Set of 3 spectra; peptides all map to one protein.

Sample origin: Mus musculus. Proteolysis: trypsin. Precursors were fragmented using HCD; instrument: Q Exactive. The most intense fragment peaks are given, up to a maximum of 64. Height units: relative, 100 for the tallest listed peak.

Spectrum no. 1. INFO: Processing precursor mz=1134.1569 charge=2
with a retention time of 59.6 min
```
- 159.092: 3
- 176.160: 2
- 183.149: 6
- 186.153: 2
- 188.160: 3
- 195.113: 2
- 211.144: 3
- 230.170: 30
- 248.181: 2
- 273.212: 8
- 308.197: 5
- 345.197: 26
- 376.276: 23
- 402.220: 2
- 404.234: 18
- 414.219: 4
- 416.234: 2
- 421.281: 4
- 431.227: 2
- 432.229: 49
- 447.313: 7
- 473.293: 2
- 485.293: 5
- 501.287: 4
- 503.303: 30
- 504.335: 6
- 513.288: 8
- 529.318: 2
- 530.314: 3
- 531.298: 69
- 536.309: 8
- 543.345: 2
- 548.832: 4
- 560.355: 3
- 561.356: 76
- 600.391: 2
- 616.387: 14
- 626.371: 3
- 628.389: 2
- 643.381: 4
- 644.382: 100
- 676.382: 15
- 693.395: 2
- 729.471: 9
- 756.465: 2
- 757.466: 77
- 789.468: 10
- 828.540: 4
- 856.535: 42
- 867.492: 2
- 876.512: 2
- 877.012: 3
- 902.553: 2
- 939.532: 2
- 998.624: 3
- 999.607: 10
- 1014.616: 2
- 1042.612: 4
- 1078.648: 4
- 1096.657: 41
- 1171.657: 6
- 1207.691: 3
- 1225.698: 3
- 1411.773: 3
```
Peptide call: [+229.1629]-DSVLLVWEPPIIDGGAK[+229.1629]
Certainty: 99%
Other possibilities: none
Fragment ions: y(1) +K[+229.1629] = 376.28 | y(2) +A = 447.31 | y(3) +G = 504.34 | y(4) +G = 561.36 | y(5) +D = 676.38 | y(6) +I = 789.47 | y(7) +I = 902.55 | y(8) +P = 999.61 | y(9) +P = 1096.66 | y(9)²⁺ = 548.83 | y(10) +E = 1225.70 | y(11) +W = 1411.77 | b(1) +[+229.1629]-D = 345.20 | b(2) +S = 432.23 | b(3) +V = 531.30 | b(4) +L = 644.38 | b(5) +L = 757.47 | b(6) +V = 856.54 | b(7) +W = 1042.61 | b(8) +E = 1171.66 | y(4)-H2O = 543.35 | y(9)-H2O = 1078.65 | y(10)-H2O = 1207.69 | b(2)-H2O = 414.22 | b(3)-H2O = 513.29 | b(4)-H2O = 626.37 | a(2) = 404.23 | a(3) = 503.30 | a(4) = 616.39 | a(5) = 729.47 | a(6) = 828.54 | a(7) = 1014.62 | PI-CO internal = 183.15 | PP internal = 195.11 | PI internal = 211.14 | PPI internal = 308.20 | PPII internal = 421.28 | PPIID internal = 536.31 | Imm-W = 159.09 | intact tag = 230.17

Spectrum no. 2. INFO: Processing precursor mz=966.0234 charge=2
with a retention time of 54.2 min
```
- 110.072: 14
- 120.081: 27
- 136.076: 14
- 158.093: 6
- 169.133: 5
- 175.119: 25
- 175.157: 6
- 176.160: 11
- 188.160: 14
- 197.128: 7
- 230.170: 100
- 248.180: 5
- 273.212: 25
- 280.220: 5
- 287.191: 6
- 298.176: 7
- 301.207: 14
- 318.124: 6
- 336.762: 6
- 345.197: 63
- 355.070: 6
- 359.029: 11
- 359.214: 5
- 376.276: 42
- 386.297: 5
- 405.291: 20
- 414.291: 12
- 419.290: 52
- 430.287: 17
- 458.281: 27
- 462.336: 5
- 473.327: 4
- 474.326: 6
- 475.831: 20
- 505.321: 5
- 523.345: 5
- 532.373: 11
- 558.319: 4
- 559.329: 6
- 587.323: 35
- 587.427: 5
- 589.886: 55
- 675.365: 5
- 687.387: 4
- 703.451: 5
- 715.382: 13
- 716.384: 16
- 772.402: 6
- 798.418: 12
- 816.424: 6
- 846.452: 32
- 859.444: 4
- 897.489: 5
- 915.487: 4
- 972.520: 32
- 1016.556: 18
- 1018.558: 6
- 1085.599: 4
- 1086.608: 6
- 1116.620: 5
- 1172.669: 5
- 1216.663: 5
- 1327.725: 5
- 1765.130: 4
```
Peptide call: [+229.1629]-DIEQTVGLPVTLTC[+57.0215]R
Certainty: 99%
Other possibilities: none
Fragment ions: y(1) +R = 175.12 | y(7) = 846.45 | y(9) +GL = 1016.56 | y(10)²⁺ +V = 558.32 | y(11) +T = 1216.66 | b(1) +[+229.1629]-D = 345.20 | b(2) +I = 458.28 | b(3) +E = 587.32 | b(4) +Q = 715.38 | b(5) +T = 816.42 | b(7) +VG = 972.52 | b(8) +L = 1085.60 | y(1)-NH3 = 158.09 | y(2)-NH3 = 318.12 | b(5)-H2O = 798.42 | b(6)-H2O = 897.49 | a(2) = 430.29 | a(3) = 559.33 | a(4) = 687.39 | PVT internal = 298.18 | intact tag = 230.17

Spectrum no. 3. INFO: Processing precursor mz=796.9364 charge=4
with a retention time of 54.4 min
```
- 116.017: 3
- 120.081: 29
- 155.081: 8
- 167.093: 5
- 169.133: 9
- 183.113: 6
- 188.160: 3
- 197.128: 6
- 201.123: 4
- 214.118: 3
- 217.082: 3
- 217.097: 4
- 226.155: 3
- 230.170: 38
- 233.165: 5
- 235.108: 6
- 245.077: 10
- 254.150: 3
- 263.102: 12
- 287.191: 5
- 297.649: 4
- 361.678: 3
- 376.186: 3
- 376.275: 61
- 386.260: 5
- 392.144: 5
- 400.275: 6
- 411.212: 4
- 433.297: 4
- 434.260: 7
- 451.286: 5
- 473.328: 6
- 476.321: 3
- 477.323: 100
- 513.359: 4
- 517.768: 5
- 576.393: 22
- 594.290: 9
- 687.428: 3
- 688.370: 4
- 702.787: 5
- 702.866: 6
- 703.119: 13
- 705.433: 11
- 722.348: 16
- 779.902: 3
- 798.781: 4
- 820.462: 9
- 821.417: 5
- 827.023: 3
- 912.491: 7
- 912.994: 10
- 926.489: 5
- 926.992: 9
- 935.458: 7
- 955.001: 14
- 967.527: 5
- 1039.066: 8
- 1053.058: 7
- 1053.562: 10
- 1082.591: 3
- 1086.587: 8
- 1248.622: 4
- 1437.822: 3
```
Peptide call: [+229.1629]-GFC[+57.0215]QVNVVDRPGPPVGPVIFDEVTK[+229.1629]
Certainty: 99%
Other possibilities: none
Fragment ions: y(1) +K[+229.1629] = 376.28 | y(2) +T = 477.32 | y(3) +V = 576.39 | y(4) +E = 705.43 | y(5) +D = 820.46 | y(6) +F = 967.53 | b(1) +[+229.1629]-G = 287.19 | b(2) +F = 434.26 | b(3) +C[+57.0215] = 594.29 | b(4) +Q = 722.35 | b(5) +V = 821.42 | b(6) +N = 935.46 | b(9) +VVD = 1248.62 | b(10)²⁺ +R = 702.87 | b(12)²⁺ +PG = 779.90 | b(15)²⁺ +PPV = 926.49 | b(16)²⁺ +G = 955.00 | b(18)²⁺ +PV = 1053.06 | y(4)-H2O = 687.43 | PG internal = 155.08 | PV-CO internal = 169.13 | VT-H2O internal = 183.11 | PV internal = 197.13 | VT internal = 201.12 | VN internal = 214.12 | DE-CO internal = 217.08 | FD-CO internal = 235.11 | DE internal = 245.08 | PVG internal = 254.15 | FD internal = 263.10 | IFD internal = 376.19 | FDE internal = 392.14 | Imm-F = 120.08 | intact tag = 230.17 | b(15)²⁺ iso1 = 926.99 | b(18)²⁺ iso1 = 1053.56

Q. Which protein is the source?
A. Titin (Ttn, A2ASS6).